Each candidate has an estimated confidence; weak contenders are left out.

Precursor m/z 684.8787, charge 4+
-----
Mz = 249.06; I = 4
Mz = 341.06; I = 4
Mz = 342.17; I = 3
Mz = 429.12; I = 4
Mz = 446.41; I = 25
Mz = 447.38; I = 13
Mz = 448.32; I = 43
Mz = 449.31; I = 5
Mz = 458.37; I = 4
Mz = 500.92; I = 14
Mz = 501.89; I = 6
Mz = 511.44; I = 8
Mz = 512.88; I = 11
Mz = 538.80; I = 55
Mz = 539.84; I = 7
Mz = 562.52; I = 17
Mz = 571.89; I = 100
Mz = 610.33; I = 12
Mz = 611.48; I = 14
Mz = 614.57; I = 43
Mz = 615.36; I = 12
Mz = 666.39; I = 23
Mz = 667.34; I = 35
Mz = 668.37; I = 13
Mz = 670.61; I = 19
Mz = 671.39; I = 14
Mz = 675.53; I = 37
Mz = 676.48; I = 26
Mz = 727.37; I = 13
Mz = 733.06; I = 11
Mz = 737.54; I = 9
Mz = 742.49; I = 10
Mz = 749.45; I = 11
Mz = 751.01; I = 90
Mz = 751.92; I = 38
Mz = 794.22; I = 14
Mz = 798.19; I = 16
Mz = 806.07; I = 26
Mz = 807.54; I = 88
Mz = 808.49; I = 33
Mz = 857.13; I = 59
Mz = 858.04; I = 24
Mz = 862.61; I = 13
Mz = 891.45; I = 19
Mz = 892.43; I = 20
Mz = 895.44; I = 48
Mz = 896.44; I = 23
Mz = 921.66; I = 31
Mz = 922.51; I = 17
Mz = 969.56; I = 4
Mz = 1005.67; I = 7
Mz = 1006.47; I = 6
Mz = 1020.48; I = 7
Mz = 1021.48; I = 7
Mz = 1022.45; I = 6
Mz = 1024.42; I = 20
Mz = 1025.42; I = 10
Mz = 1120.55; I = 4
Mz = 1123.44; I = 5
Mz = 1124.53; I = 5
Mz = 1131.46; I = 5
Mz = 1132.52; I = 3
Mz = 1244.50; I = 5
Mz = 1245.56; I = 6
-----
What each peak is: 614.57 is y_5 | 727.37 is y_6 +L | 895.44 is y_8 +PA | 448.32 is y_8^2 | 1024.42 is y_9 +E | 512.88 is y_9^2 | 562.52 is y_10^2 +V | 749.45 is y_19^3 | 249.06 is b_2 +TF | 1131.46 is b_9 | 751.01 is b_12^2 +IQQ | 807.54 is b_13^2 +L | 857.13 is b_14^2 +V | 921.66 is b_15^2 +E | 1005.67 is b_17^2 +PA | 798.19 is y_7 or b_13-H2O^2 | 896.44 is y_8 13C | 1025.42 is y_9 13C | 1132.52 is b_9 13C
Ranking:
1. TFEIIVHQYIQQLVEPALSMLQK(+8.01) (0.99)
Mods: a heavy SILAC label on K23 | Molecular formula: C120[13C]6H202N28[15N]2O35S | Theoretical neutral mass: 2735.4812 Da | Mass error: +1.7 ppm | Matched intensity: 42% | Backbone bonds with an ion: 9 of 22 | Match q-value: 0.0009 | Source protein: Interferon-induced GTP-binding protein Mx2 (MX2, P20592) | Protein's organism: Homo sapiens | Measured neutral mass: 2735.486 Da | Order not fixed by the main ion series: T1-F2, E3-I4, I5-Y9, I10-Q12, P16-A17, S19-K23

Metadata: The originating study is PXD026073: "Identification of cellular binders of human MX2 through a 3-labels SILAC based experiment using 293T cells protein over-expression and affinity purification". The sample was obtained from Homo sapiens. SILAC-labelled 293T cells transfected with tagged constructs; streptavidin affinity purification; pooled samples on SDS-PAGE, in-gel trypsin digestion; nanoLC C18 reversed phase, Orbitrap Velos Pro, data-dependent Top20 CID. Enzymatic digestion was performed using trypsin. Acquisition instrument: LTQ Orbitrap Velos. Low-resolution MS/MS; allow 0.5 m/z on fragment masses.